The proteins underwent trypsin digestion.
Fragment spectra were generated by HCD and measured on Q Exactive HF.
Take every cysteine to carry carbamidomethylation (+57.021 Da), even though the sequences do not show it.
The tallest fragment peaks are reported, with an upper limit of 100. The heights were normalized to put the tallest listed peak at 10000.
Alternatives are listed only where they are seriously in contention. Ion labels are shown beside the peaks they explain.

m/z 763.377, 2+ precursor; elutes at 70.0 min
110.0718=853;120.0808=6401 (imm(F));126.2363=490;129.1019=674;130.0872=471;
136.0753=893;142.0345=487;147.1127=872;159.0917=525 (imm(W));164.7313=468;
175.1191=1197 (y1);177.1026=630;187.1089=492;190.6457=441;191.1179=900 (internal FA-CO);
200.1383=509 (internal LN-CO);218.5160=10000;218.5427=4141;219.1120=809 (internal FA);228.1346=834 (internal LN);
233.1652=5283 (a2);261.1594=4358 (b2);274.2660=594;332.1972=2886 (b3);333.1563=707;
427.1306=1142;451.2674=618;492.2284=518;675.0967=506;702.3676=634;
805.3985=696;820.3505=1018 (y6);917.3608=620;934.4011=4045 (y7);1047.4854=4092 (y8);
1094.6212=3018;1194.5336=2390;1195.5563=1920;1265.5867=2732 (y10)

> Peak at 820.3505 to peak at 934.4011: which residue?
The gap is 114.0506, which matches asparagine (N), residue mass 114.0429.

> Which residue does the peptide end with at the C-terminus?
Arginine (R).

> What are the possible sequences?
LFAFLNSNWEER
How sure: firm

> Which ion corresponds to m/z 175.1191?
The ion y1 accounts for m/z 175.1191: the last residue (R), charge 1+.

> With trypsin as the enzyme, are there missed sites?
No missed cleavages.